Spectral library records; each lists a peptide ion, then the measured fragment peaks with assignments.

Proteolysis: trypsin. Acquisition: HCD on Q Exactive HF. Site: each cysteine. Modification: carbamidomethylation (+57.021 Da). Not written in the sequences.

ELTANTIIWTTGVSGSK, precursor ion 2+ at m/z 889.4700
[102.304, 3.8];
[167.753, 3.8];
[197.127, 4.4];
[209.695, 23.9];
[209.718, 11.1];
[209.736, 5.0];
[215.139, 32.3] "a2+";
[216.099, 7.5] "int(NT)";
[225.119, 4.1] "b2-H2O+";
[239.335, 5.6];
[243.134, 20.3] "b2+";
[287.135, 17.0] "int(TAN)";
[291.165, 5.5] "y3+";
[302.081, 19.4];
[308.160, 8.5];
[326.172, 30.2] "b3-H2O+";
[329.179, 4.4] "int(NTI)";
[344.181, 17.9] "b3+";
[378.198, 38.3] "y4+";
[388.179, 5.7];
[397.208, 7.9] "b4-H2O+";
[401.219, 4.5] "int(IWT)";
[416.178, 4.8];
[483.255, 6.9];
[529.260, 9.9] "b5+";
[534.288, 25.6] "y6+";
[594.291, 28.4];
[595.277, 8.4];
[612.300, 21.8] "b6-H2O+";
[613.278, 5.3] "b6-NH3+";
[630.306, 5.7] "b6+";
[635.331, 17.2] "y7+";
[707.370, 7.1];
[708.359, 5.6];
[725.384, 19.8] "b7-H2O+";
[726.376, 7.7] "b7-NH3+";
[736.386, 39.9] "y8+";
[839.459, 5.8] "b8-NH3+";
[922.468, 94.7] "y9+";
[1001.004, 5.0];
[1035.549, 100.0] "y10+";
[1148.640, 33.5] "y11+";
[1149.623, 10.0];
[1249.677, 27.7] "y12+";
[1363.714, 27.6] "y13+";
[1419.412, 4.7];
[1434.744, 7.1] "y14+";
[1535.803, 7.9] "y15+"
Confidence in the match: confident, 99%